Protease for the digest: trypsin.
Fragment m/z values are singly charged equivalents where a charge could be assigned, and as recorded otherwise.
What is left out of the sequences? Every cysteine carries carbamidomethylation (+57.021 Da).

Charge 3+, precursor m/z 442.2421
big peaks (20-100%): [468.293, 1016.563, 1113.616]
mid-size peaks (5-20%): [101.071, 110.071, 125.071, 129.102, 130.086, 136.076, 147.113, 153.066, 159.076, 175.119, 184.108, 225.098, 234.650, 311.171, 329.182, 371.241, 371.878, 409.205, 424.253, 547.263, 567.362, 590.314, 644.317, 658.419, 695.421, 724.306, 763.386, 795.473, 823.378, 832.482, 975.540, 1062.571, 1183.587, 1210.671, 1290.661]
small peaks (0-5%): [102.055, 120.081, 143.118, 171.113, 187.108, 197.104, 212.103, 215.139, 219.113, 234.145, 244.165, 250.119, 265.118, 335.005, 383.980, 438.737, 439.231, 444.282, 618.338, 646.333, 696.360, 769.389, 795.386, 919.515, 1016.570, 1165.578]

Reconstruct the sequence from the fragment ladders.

With m/z 442.2421 and charge 3+, the precursor has a neutral mass of 1323.704 Da.

The y series goes from the C-terminus, and its starting value is water plus a proton (19.018):
y1 175.119: +156.101 = R
y3 371.241: +196.122 = perhaps P + V (order unknown)
y4 468.293: +97.052 = P
y5 567.362: +99.069 = V
y6 695.421: +128.059 = Q
y7 832.482: +137.061 = H
y8 919.515: +87.033 = S
y9 1016.563: +97.048 = P
y10 1113.616: +97.053 = P
y11 1210.671: +97.055 = P
From the end of the y ladder to the whole peptide (MH+): 114.04 = N

Sequence with mass gaps: NPPPSHQVP<196.122>R.

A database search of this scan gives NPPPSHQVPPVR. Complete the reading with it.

Gap 196.122 -> PV (196.121)
Peptide mass: 1323.705 Da (calculated).

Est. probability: 99%
Identified fragments: {"101.071": "immonium Q", "110.071": "immonium H", "175.119": "y1", "184.108": "a2", "197.104": "internal-SH-28", "212.103": "b2", "225.098": "internal-SH", "234.650": "y4^2", "371.241": "y3", "371.878": "y10^3", "468.293": "y4", "547.263": "internal-PPSHQ", "567.362": "y5", "644.317": "internal-PPPSHQ", "646.333": "internal-PPSHQV", "695.421": "y6", "832.482": "y7", "919.515": "y8", "1016.563": "y9", "1113.616": "y10", "1210.671": "y11"}